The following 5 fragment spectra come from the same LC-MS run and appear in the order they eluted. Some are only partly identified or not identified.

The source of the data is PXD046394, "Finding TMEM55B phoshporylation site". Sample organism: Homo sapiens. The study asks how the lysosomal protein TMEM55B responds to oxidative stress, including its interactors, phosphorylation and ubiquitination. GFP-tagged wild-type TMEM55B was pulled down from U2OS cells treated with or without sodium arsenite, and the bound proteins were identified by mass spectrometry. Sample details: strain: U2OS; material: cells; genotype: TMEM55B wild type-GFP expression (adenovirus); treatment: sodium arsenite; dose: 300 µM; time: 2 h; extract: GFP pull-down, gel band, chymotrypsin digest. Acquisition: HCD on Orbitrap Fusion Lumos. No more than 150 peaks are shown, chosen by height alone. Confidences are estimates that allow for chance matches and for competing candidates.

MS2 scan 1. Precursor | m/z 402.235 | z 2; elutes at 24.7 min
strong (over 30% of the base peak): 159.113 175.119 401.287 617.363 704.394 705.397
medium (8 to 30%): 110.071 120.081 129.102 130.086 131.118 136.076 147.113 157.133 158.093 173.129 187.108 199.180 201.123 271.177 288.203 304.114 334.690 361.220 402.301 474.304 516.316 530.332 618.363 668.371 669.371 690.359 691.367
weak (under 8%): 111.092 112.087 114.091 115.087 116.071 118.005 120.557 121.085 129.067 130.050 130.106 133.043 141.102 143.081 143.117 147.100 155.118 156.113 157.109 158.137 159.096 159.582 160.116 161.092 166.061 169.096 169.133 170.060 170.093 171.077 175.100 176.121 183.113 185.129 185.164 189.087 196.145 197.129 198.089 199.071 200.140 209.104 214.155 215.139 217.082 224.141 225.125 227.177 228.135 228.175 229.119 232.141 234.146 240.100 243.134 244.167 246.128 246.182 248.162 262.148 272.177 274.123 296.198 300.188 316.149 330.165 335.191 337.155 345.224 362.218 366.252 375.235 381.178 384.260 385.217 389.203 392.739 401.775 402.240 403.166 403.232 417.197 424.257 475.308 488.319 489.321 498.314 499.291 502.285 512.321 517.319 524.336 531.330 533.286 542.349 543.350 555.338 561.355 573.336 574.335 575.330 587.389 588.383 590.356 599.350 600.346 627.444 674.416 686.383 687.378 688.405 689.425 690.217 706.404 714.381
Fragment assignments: immonium R-NH3 = 112.09, y1-H2O = 157.11, y1-NH3 = 158.09, y1-NH3 iso1 = 159.10, a2 = 159.11, a2 iso1 = 160.12, int ST-CO = 161.09, b2-H2O = 169.10, int ST-H2O = 171.08, y1 = 175.12, y1 iso1 = 176.12, b2 = 187.11, int ST = 189.09, int TD-H2O = 199.07, int LL-CO = 199.18, int DL-CO = 201.12, int TD = 217.08, int LL = 227.18, int DL = 229.12, y2-NH3 = 271.18, y2 = 288.20, int STD = 304.11, int TDL = 330.17, y3-NH3 = 384.26, int STDL = 417.20, y4-NH3 = 499.29, y4 = 516.32, y4 iso1 = 517.32, y5-H2O = 599.35, y5 = 617.36, y5 iso1 = 618.36, y6-H2O = 686.38, y6 = 704.39, y6 iso1 = 705.40, y6 iso2 = 706.40
Shortlist: {"VSTDLLR": "leaning, 75%"}

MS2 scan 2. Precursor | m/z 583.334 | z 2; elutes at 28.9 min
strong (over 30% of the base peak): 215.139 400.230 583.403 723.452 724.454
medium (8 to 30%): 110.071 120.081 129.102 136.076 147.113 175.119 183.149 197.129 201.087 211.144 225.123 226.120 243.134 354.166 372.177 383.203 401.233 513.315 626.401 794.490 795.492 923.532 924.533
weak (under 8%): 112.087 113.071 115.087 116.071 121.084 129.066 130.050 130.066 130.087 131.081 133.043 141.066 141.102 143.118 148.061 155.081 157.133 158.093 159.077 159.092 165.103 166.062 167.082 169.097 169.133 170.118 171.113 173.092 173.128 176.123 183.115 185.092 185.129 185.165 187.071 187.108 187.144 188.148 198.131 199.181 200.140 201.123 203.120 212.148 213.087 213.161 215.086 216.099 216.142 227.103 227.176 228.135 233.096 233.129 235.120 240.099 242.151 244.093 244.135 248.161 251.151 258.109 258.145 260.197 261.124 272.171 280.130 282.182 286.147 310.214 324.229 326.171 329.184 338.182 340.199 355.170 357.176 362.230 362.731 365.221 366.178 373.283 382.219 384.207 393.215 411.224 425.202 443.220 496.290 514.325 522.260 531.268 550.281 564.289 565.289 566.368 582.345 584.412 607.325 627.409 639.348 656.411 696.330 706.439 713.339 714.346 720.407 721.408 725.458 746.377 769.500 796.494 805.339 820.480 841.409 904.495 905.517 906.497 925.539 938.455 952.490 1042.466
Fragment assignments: immonium R-NH3 = 112.09, int AP-CO = 141.10, y1-NH3 = 158.09, int AP = 169.10, int EA-CO = 173.09, y1 = 175.12, y1 iso1 = 176.12, int PL-CO = 183.15, int LI-CO = 199.18, int EA = 201.09, int PL = 211.14, int PL iso1 = 212.15, a2 = 215.14, a2 iso1 = 216.14, b2-H2O = 225.12, int PQ = 226.12, int LI = 227.18, b2 = 243.13, b2 iso1 = 244.14, int APL = 282.18, int PLI = 324.23, b3-H2O = 354.17, b3-H2O iso1 = 355.17, y6 2+ = 362.23, y6 2+ iso1 = 362.73, b3 = 372.18, y3-H2O = 382.22, y3-NH3 = 383.20, y3-NH3 iso1 = 384.21, y3 = 400.23, y3 iso1 = 401.23, int LEAP = 411.22, b4-H2O = 425.20, y4-NH3 = 496.29, y4 = 513.32, b5-H2O = 522.26, y5 = 626.40, y5 iso1 = 627.41, y6 = 723.45, y6 iso1 = 724.45, y6 iso2 = 725.46, y7 = 794.49, y7 iso1 = 795.49, y7 iso2 = 796.49, y8-H2O = 905.52, y8-NH3 = 906.50, y8 = 923.53, y8 iso1 = 924.53, y8 iso2 = 925.54
Shortlist: {"ELEAPLIPQR": "confident, 99%"}
PTMs: none
Calculated mass: 1164.6503 Da
Intensity explained: 62%
Stretches of unproven order: E1-L2, P8-Q9

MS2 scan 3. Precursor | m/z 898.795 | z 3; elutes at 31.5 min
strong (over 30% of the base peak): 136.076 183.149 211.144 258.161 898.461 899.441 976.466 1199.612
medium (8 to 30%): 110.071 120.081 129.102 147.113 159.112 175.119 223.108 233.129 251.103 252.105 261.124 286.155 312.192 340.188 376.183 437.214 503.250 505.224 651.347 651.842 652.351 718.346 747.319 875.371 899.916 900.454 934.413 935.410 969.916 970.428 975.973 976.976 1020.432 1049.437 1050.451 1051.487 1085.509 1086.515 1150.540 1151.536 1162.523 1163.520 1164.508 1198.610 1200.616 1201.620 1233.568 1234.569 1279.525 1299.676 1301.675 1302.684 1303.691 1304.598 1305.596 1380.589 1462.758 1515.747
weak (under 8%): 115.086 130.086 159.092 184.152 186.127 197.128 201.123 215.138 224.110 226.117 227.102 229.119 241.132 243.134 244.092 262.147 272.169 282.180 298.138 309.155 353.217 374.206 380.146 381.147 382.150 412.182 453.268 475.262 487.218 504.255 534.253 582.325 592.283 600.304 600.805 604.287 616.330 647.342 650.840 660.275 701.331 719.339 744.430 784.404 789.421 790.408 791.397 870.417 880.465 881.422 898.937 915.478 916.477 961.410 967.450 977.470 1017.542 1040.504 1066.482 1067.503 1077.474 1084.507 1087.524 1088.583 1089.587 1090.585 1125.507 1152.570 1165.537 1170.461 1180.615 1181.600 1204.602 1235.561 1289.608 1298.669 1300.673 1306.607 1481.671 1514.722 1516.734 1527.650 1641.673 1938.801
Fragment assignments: y1-H2O = 129.10, y1-NH3 = 130.09, immonium Y = 136.08, y1 = 147.11, a2 = 233.13, b2 = 261.12, int PLA = 282.18, int PPN = 309.16, int PLE = 340.19, int PLAA = 353.22, b3 = 374.21, y3 = 376.18, int PPNQ = 437.21, int PLEI = 453.27, y4-H2O = 487.22, b4 = 503.25, b4 iso1 = 504.26, y4 = 505.22, y5 = 604.29, b5 = 616.33, y6 = 718.35, b6 = 744.43, y16-NH3 2+ = 870.42, y8 = 934.41, y8 iso1 = 935.41, y18-NH3 2+ = 967.45, y18 2+ = 975.97, y18 2+ iso1 = 976.47, y18 2+ iso2 = 976.98, y18 2+ iso3 = 977.47, y9 = 1049.44, y21-NH3 2+ = 1152.57, y10 = 1162.52, y10 iso1 = 1163.52, y11 = 1233.57, y11 iso1 = 1234.57, y12 = 1304.60, y12 iso1 = 1305.60, y12 iso2 = 1306.61, y14 = 1514.72
Shortlist: {"YPLEIKPPNQPLAAIDSENVENDK": "confident, 99%"}
PTMs: none
Calculated mass: 2693.3548 Da
Intensity explained: 29%
Stretches of unproven order: Y1-P2, P7-Q10, P11-L12, S17-E18, N22-D23

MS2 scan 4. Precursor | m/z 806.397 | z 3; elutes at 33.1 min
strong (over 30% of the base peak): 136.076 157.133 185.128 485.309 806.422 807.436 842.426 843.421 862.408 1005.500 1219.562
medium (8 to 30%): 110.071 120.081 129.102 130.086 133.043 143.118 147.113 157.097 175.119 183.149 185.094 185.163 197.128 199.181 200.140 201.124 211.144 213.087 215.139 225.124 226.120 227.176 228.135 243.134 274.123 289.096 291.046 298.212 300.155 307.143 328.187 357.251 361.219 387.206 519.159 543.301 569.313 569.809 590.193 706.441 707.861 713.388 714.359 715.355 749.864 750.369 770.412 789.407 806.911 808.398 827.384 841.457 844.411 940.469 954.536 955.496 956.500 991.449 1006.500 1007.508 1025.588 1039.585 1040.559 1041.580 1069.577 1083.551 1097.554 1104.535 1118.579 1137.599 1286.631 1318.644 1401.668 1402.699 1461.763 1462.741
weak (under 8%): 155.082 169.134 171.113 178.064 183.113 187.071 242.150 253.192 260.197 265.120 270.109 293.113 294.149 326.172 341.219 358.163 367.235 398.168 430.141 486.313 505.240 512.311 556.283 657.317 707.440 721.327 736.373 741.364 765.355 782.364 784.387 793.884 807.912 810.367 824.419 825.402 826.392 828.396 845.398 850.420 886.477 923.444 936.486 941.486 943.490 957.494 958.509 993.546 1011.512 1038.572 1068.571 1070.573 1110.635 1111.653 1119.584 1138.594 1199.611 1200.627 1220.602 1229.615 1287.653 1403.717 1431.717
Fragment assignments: y1-H2O = 129.10, y1-NH3 = 130.09, immonium C(cam) = 133.04, immonium Y = 136.08, y1 = 147.11, a2 = 157.13, b2 = 185.13, y2 = 260.20, b3 = 298.21, int LIN = 341.22, y4 = 485.31, y4 iso1 = 486.31, y6 = 713.39, b8-NH3 = 810.37, y7-H2O = 824.42, y7-NH3 = 825.40, b8 = 827.38, y7 = 842.43, y14-NH3 2+ = 844.41, b9-NH3 = 923.44, b9 = 940.47, y8 = 1005.50, y8 iso1 = 1006.50, y8 iso2 = 1007.51, b10 = 1011.51, y9 = 1118.58, y9 iso1 = 1119.58, y10-NH3 = 1229.62
Shortlist: {"ALINGDENLAC[+57.0215]QIYENNPQLK": "confident, 99%"}
PTMs: carbamidomethylation on C11
Calculated mass: 2416.1693 Da
Intensity explained: 24%
Stretches of unproven order: A1-L2, N4-N8, C11-Q12, P18-Q19

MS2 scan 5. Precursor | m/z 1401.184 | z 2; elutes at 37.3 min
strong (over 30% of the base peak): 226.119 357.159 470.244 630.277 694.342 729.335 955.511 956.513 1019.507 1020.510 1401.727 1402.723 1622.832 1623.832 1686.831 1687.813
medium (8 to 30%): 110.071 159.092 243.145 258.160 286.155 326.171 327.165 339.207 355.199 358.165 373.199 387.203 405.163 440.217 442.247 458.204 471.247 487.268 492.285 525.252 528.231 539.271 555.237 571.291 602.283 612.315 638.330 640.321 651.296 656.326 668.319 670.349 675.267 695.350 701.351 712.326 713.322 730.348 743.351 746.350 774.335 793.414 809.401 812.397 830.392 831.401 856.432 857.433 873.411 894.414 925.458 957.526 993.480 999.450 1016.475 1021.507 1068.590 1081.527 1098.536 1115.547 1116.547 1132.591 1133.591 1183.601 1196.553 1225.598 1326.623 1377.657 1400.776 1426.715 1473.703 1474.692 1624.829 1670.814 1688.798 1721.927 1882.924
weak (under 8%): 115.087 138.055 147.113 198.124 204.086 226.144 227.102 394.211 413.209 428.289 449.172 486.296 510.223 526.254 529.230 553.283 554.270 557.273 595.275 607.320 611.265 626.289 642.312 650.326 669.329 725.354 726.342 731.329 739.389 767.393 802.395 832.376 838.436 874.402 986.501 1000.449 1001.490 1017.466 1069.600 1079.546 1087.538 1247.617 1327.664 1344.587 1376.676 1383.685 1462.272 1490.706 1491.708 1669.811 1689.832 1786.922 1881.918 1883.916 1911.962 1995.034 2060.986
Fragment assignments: y1 = 147.11, immonium W = 159.09, a2 = 258.16, b2 = 286.16, int DIP = 326.17, int TPQ = 327.17, int PQM = 357.16, int PQM iso1 = 358.17, b3 = 387.20, int MLC[+57.0215] = 405.16, y4-CH4SO = 428.29, int PVNE = 440.22, int VSDM[+15.9949] = 449.17, int TPQM = 458.20, int PQML = 470.24, int PQML iso1 = 471.25, y4 = 492.29, int PEVSD = 528.23, int PEVSD iso1 = 529.23, int PVNED = 555.24, y5 = 607.32, b5 = 612.32, int PQMLC[+57.0215] = 630.28, int PEVSDM[+15.9949] = 675.27, y6 = 694.34, y6 iso1 = 695.35, b6-H2O = 725.35, b6 = 743.35, y7 = 793.41, b7-H2O = 838.44, b7 = 856.43, b7 iso1 = 857.43, y9-CH4SO = 955.51, y9-CH4SO iso1 = 956.51, b8-NH3 = 999.45, b8-NH3 iso1 = 1000.45, y9-H2O = 1001.49, b8 = 1016.48, y9 = 1019.51, y9 iso1 = 1020.51, y9 iso2 = 1021.51, y10-CH4SO = 1068.59, y10-CH4SO iso1 = 1069.60, a9 = 1087.54, b9 = 1115.55, b9 iso1 = 1116.55, y10 = 1132.59, y10 iso1 = 1133.59, y11 = 1247.62, y12 = 1376.68, y13-CH4SO = 1426.72, y13-NH3 = 1473.70, y13 = 1490.71, y13 iso1 = 1491.71, y15-CH4SO = 1622.83, y15-CH4SO iso1 = 1623.83, y15-CH4SO iso2 = 1624.83, y15-NH3 = 1669.81, y15-NH3 iso1 = 1670.81, y15 = 1686.83, y17-CH4SO = 1881.92, y17-CH4SO iso1 = 1882.92, y17-CH4SO iso2 = 1883.92
Shortlist: {"WVTPQMLC[+57.0215]VPVNEDIPEVSDM[+15.9949]VVK": "confident, 99%"}
PTMs: carbamidomethylation on C8 and oxidation on M21
Calculated mass: 2800.3486 Da
Intensity explained: 54%
Stretches of unproven order: W1-V2, P4-Q5, P10-V11, P16-E17, M21-V23